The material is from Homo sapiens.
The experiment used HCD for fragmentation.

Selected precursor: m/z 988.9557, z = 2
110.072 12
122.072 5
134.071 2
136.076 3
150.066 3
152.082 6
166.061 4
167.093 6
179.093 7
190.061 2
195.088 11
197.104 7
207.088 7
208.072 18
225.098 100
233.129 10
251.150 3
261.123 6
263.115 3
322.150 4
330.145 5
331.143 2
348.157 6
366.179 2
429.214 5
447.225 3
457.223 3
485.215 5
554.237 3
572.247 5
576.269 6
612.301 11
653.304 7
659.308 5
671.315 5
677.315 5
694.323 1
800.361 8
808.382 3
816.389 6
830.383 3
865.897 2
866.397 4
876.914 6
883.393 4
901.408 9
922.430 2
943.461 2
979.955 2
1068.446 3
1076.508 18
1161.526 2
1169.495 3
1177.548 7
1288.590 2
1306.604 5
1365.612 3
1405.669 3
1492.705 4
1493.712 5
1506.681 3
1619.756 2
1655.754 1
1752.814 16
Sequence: SHPYSVETPYGFHLDLD, 0.99
Mods: none | Molecular formula: C91H125N21O29 | Theoretical neutral mass: 1975.8952 Da | Precursor mass error: +0.8 ppm | Bonds covered: 12 of 16 | Organism: Homo sapiens | Order not shown by the fragments: S1-H2, P9-Y10, G11-F12, H13-L14
Annotated peaks:
- 110.072: imm. H
- 136.076: imm. Y
- 197.104: a2
- 207.088: b2-H2O
- 225.098: b2
- 233.129: PY-CO internal
- 251.150: HL internal
- 261.123: PY internal
- 322.150: b3
- 330.145: PYS-H2O internal
- 348.157: PYS internal
- 366.179: HLD internal
- 447.225: PYSV internal
- 457.223: a4
- 485.215: b4
- 554.237: b5-H2O
- 572.247: b5
- 576.269: PYSVE internal
- 612.301: y5
- 653.304: b6-H2O
- 671.315: b6
- 677.315: PYSVET internal
- 694.323: y12-H2O 2+
- 800.361: b7
- 808.382: b14 2+
- 816.389: y7
- 865.897: b15 2+
- 866.397: b15 2+ M+1
- 876.914: y15 2+
- 883.393: b8-H2O
- 901.408: b8
- 922.430: b16 2+
- 979.955: parent-H2O 2+
- 1076.508: y9
- 1161.526: b10
- 1177.548: y10
- 1288.590: y11-H2O
- 1306.604: y11
- 1365.612: b12
- 1405.669: y12
- 1492.705: y13
- 1493.712: y13 M+1
- 1655.754: y14
- 1752.814: y15